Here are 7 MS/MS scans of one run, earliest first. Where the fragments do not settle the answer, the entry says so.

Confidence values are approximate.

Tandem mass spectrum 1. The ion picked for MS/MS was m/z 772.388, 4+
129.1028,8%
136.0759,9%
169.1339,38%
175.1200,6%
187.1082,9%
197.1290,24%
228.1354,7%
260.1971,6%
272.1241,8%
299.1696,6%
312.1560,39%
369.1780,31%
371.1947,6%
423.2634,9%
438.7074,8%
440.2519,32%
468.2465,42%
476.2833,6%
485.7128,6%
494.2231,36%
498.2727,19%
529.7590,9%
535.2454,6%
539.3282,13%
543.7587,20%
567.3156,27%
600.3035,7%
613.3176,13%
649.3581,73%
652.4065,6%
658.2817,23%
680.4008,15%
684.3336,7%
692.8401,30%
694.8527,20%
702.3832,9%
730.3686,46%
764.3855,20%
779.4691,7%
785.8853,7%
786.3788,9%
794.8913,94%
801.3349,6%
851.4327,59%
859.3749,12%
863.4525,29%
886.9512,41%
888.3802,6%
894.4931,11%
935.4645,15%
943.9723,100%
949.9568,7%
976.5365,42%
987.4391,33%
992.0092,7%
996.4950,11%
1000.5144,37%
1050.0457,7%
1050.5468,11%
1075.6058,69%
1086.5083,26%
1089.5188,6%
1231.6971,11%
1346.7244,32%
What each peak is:
ion	m/z
y1 +R	175.1200
y4 +ITS	476.2833
y6 +PE	702.3832
y8++ +HR	498.2727
y10++ +TE	613.3176
y11++ +Y	694.8527
y12++ +A	730.3686
y13++ +E	794.8913
y14++ +I	851.4327
y15++ +A	886.9512
y16++ +N	943.9723
y17++ +L	1000.5144
y18++ +V	1050.0457
b2 +VS	187.1082
b8	859.3749
b9 +Q	987.4391
b9++	494.2231
b10 +V	1086.5083
b10++	543.7587
b11++ +L	600.3035
b13++ +NA	692.8401
y13-H2O++	785.8853
y13-NH3++	786.3788
y16-NH3++	935.4645
y17-NH3++	992.0092
b9-NH3++	485.7128
b10-NH3++	535.2454
QV internal	228.1354
LNA internal	299.1696
imm. Y	136.0759
y18++ iso1	1050.5468
Best hit: VSGDKNEEQVLNAIEAYTEHRPEITSR as its M+1 isotope
P(correct): 0.90
PTMs: none; Protein: Protein zer-1 homolog (ZER1, Q7Z7L7); Species: Homo sapiens; Residues whose order the peaks leave open: V1-S2, G3-E8, T18-E19, H20-R21, P22-E23, I24-S26
Looks chimeric with: PVDGVVLVDPEYLK (2+, m/z 771.93): b2 197.1290, y2 260.1971, b3 312.1560, b4 369.1780, y3 423.2634, b5 468.2465, b6 567.3156, y5 649.3581, b7 680.4008, y6 764.3855, b8 779.4691, y7 863.4525, b9 894.4931, y8 976.5365, y9 1075.6058, y11 1231.6971, y12 1346.7244

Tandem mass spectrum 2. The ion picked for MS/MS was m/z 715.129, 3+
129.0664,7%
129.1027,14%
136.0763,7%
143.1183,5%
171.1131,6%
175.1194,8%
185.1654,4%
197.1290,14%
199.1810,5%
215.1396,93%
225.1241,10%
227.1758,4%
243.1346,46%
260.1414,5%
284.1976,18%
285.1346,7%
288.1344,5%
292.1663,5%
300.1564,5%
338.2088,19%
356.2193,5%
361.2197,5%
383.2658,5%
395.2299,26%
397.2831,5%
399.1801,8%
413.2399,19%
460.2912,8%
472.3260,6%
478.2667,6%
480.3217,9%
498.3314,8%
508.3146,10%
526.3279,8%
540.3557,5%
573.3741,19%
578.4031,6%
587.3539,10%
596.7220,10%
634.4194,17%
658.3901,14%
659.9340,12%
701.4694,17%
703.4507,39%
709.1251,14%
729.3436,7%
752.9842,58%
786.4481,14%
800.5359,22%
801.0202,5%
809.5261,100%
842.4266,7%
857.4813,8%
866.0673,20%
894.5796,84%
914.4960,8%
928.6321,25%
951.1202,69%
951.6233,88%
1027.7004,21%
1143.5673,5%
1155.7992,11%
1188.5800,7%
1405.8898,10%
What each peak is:
ion	m/z
y1 +R	175.1194
y3 +VS	361.2197
y4 +V	460.2912
y5 +L	573.3741
y6 +K	701.4694
y7 +V	800.5359
y8 +K	928.6321
y9 +V	1027.7004
y10 +K	1155.7992
y10++	578.4031
y11++ +Y	659.9340
y12 +S	1405.8898
y12++	703.4507
y13++ +V	752.9842
y14++ +I	809.5261
y15++ +I	866.0673
y16++ +G	894.5796
y16+++	596.7220
y17++ +L	951.1202
y17+++	634.4194
b2 +EI	243.1346
b3 +L	356.2193
b4 +G	413.2399
b5 +I	526.3279
y14-NH3++	801.0202
b2-H2O	225.1241
b3-H2O	338.2088
b4-H2O	395.2299
b5-H2O	508.3146
a2	215.1396
a5	498.3314
parent-H2O+++	709.1251
LG-CO internal	143.1183
LG internal	171.1131
IL-CO internal	199.1810
IL internal	227.1758
ILG internal	284.1976
YK internal	292.1663
GIIV internal	383.2658
ILGI internal	397.2831
VSYK internal	478.2667
imm. Y	136.0763
y17++ iso1	951.6233
Best hit: EILGIIVSYKVKVKLVVSR
P(correct): 0.99
PTMs: none; Protein: Beta-arrestin-1 (ARRB1, P49407); Species: Homo sapiens; Residues whose order the peaks leave open: E1-I2, V17-S18

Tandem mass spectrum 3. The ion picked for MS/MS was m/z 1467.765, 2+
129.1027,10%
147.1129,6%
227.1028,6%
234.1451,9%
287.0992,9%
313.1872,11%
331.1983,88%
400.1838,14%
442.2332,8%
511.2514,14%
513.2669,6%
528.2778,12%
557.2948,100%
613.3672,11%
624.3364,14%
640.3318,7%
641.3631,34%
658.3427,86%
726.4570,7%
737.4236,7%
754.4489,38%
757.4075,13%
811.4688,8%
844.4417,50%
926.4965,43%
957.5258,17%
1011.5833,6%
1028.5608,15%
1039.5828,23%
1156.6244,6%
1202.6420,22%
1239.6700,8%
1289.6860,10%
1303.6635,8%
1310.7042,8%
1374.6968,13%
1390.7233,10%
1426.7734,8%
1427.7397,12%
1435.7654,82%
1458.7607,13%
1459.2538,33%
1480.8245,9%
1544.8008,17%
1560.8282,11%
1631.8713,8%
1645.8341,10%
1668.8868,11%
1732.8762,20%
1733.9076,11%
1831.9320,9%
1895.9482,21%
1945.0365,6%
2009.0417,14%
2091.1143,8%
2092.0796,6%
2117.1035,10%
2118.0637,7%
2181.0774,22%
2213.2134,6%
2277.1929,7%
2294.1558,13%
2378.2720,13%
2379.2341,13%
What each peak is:
ion	m/z
y1 +K	147.1129
y2 +S	234.1451
y3 +P	331.1983
y5 +PE	557.2948
y6 +T	658.3427
y7 +V	757.4075
y8 +S	844.4417
y9 +L	957.5258
y10 +A	1028.5608
y11 +Q	1156.6244
y12 +M(+15.99)	1303.6635
y13 +A	1374.6968
y15 +GL	1544.8008
y16 +T	1645.8341
y17 +S	1732.8762
y18 +Y	1895.9482
y19 +I	2009.0417
y21 +GD	2181.0774
y22 +I	2294.1558
b5	528.2778
b6 +I	641.3631
b7 +I	754.4489
b8 +G	811.4688
b9 +D	926.4965
b10 +I	1039.5828
b11 +Y	1202.6420
b12 +S	1289.6860
b13 +T	1390.7233
b15 +GL	1560.8282
b16 +A	1631.8713
b22	2277.1929
y1-H2O	129.1027
y3-H2O	313.1872
y4-H2O	442.2332
y6-H2O	640.3318
y13-CH4SO	1310.7042
y17-CH4SO	1668.8868
y19-CH4SO	1945.0365
b5-NH3	511.2514
b6-NH3	624.3364
b7-NH3	737.4236
a6	613.3672
a7	726.4570
a10	1011.5833
parent-CH4SO++	1435.7654
parent-H2O++	1458.7607
parent-NH3++	1459.2538
PE internal	227.1028
DNG internal	287.0992
DNGI internal	400.1838
Best hit: IKDNGIIGDIYSTGLAM(+15.99)QALSVTPEPSK
P(correct): 0.99
PTMs: oxidation on M17; Protein: Cobalamin binding intrinsic factor (CBLIF, P27352); Species: Homo sapiens; Residues whose order the peaks leave open: I1-G5, G14-L15, P24-E25

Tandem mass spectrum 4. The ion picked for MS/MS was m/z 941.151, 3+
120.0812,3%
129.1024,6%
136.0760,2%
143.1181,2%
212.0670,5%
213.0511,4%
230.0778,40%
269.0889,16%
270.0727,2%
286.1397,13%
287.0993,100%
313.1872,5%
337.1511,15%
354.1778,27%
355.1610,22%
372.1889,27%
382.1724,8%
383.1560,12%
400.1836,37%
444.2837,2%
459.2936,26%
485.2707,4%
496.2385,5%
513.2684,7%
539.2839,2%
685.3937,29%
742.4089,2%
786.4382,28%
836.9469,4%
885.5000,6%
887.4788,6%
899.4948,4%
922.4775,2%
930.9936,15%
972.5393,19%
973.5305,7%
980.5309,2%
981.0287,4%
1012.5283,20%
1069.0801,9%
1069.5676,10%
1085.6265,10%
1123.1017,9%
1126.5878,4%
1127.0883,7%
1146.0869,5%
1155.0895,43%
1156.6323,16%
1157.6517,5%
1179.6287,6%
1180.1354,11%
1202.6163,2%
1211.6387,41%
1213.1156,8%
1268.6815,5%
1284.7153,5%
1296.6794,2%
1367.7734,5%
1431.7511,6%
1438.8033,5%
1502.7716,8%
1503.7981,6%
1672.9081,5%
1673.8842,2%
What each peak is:
ion	m/z
y4	459.2936
y6 +PE	685.3937
y7 +T	786.4382
y8 +V	885.5000
y9 +S	972.5393
y10 +L	1085.6265
y12 +QA	1284.7153
y13 +M(+15.99)	1431.7511
y14 +A	1502.7716
y16 +GL	1672.9081
y16++	836.9469
y17++ +T	887.4788
y18++ +S	930.9936
y19++ +Y	1012.5283
y20++ +I	1069.0801
y21++ +D	1126.5878
y22++ +G	1155.0895
y23++ +I	1211.6387
y25++ +GI	1296.6794
b2 +DN	230.0778
b3 +G	287.0993
b4 +I	400.1836
b5 +I	513.2684
y1-H2O	129.1024
y14-CH4SO	1438.8033
y18-NH3++	922.4775
y19-CH4SO++	980.5309
y22-H2O++	1146.0869
y23-CH4SO++	1179.6287
y23-H2O++	1202.6163
b2-H2O	212.0670
b2-NH3	213.0511
b3-H2O	269.0889
b3-NH3	270.0727
b4-H2O	382.1724
b4-NH3	383.1560
b5-NH3	496.2385
a4	372.1889
a5	485.2707
IGD internal	286.1397
QAL internal	313.1872
PEPSK internal	539.2839
imm. Y	136.0760
y19-CH4SO++ iso1	981.0287
y21++ iso1	1127.0883
y23-CH4SO++ iso1	1180.1354
Best hit: DNGIIGDIYSTGLAM(+15.99)QALSVTPEPSKK
P(correct): 0.99
PTMs: oxidation on M15; Protein: Cobalamin binding intrinsic factor (CBLIF, P27352); Species: Homo sapiens; Residues whose order the peaks leave open: D1-N2, G12-L13, Q16-A17, P22-E23, P24-K27

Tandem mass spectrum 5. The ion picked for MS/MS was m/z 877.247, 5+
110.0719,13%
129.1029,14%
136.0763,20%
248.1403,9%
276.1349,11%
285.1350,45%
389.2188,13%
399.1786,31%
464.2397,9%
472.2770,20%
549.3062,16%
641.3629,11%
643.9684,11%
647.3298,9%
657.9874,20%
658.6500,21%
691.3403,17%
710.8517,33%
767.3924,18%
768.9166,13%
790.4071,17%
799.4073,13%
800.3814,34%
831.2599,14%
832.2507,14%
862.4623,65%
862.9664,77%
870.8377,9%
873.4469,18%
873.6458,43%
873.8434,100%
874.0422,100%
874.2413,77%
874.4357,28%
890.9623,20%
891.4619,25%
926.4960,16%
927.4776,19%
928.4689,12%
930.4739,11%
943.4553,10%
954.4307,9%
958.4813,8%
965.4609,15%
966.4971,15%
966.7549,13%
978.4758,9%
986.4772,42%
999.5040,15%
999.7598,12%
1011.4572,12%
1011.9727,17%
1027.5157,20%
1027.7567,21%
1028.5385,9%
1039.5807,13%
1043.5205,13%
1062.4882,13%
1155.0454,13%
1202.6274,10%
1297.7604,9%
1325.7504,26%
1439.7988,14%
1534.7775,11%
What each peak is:
ion	m/z
y6	691.3403
y7 +V	790.4071
y8++ +H	464.2397
y14++	768.9166
y17++ +HGE	930.4739
b2 +QF	276.1349
b3 +L	389.2188
b14++	799.4073
y1-H2O	129.1029
b9-NH3	1043.5205
a2	248.1403
parent-H2O^5	873.4469
parent-NH3^5	873.6458
imm. H	110.0719
imm. Y	136.0763
parent-NH3^5 iso1	873.8434
parent-NH3^5 iso2	874.0422
parent-NH3^5 iso3	874.2413
Best hit: QFLMSDKPLHLEASLDKEIYYHGEPISVNVHVTNNTNK as its M+1 isotope
P(correct): 0.60

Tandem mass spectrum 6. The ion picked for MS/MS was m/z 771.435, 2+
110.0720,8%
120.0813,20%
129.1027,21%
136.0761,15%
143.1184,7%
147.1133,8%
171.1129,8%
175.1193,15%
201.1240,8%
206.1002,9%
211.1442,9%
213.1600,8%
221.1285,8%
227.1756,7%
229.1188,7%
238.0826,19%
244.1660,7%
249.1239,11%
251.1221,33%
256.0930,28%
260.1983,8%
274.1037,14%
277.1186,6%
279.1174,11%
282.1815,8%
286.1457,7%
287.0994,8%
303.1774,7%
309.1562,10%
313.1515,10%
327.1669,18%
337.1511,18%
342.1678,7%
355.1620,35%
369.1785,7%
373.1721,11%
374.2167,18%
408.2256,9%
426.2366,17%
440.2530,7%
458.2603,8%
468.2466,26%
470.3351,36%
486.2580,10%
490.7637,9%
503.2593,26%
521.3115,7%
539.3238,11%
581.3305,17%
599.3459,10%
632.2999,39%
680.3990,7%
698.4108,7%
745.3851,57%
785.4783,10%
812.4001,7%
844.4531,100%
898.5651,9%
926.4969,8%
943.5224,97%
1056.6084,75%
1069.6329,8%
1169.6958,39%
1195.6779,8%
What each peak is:
ion	m/z
y1 +R	175.1193
y2 +Q	303.1774
y3 +A	374.2167
y4 +E	503.2593
y5 +E	632.2999
y6 +L	745.3851
y7 +V	844.4531
y8 +V	943.5224
y9 +L	1056.6084
y10 +L	1169.6958
b3 +(+42.01)-SGS	274.1037
b4 +V	373.1721
b5 +L	486.2580
b6 +L	599.3459
b7 +V	698.4108
y8-NH3	926.4969
b3-H2O	256.0930
b4-H2O	355.1620
b5-H2O	468.2466
b6-H2O	581.3305
b7-H2O	680.3990
a5	458.2603
VL internal	213.1600
LL internal	227.1756
Best hit: (+42.01)-SGSVLLVVLEEAQR
P(correct): 0.99
PTMs: acetylation on the N-terminus; Protein: Cobalamin binding intrinsic factor (CBLIF, P27352); Species: Homo sapiens; Residues whose order the peaks leave open: S1-S3

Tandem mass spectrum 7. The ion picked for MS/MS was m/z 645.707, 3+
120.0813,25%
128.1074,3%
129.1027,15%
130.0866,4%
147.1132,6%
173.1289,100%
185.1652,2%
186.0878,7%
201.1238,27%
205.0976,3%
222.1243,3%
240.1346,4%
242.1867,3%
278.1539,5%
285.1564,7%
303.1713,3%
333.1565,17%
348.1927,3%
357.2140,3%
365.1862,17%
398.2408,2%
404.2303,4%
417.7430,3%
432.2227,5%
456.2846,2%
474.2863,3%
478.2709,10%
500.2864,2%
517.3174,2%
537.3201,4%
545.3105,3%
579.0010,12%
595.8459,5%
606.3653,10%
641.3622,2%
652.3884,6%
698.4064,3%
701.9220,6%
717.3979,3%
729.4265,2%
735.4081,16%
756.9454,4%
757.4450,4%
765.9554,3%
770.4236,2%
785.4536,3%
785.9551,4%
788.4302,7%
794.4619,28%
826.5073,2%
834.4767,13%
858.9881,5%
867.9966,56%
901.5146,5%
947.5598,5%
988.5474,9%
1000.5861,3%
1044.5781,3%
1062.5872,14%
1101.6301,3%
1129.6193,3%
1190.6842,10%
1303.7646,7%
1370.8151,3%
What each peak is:
ion	m/z
y1 +K	147.1132
y2 +M	278.1539
y3 +S	365.1862
y4 +I	478.2709
y5 +K	606.3653
y6 +E	735.4081
y7 +V	834.4767
y7++	417.7430
y8 +I	947.5598
y8++	474.2863
y9 +D	1062.5872
y10 +K	1190.6842
y10++	595.8459
y11 +L	1303.7646
y11++	652.3884
y12++ +V	701.9220
y13++ +Q	765.9554
y14++ +G	794.4619
y15++ +F	867.9966
y15+++	579.0010
b2 +SL	201.1238
b3 +F	348.1927
b9	988.5474
b10 +I	1101.6301
b13++ +VEK	729.4265
y1-H2O	129.1027
y1-NH3	130.0866
y6-H2O	717.3979
y9-H2O	1044.5781
y13-H2O++	756.9454
y13-NH3++	757.4450
y14-H2O++	785.4536
y15-H2O++	858.9881
a2	173.1289
GQ internal	186.0878
FG internal	205.0976
LK internal	242.1867
GQV internal	285.1564
FGQ internal	333.1565
LKD internal	357.2140
GQVL internal	398.2408
FGQV internal	432.2227
VLKD internal	456.2846
imm. F	120.0813
y14-H2O++ iso1	785.9551
Best hit: SLFGQVLKDIVEKISMK
P(correct): 0.99
PTMs: none; Protein: Cobalamin binding intrinsic factor (CBLIF, P27352); Species: Homo sapiens; Residues whose order the peaks leave open: S1-L2

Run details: Sample source (organism): Homo sapiens. Proteolysis: trypsin. The data were collected using HCD fragmentation.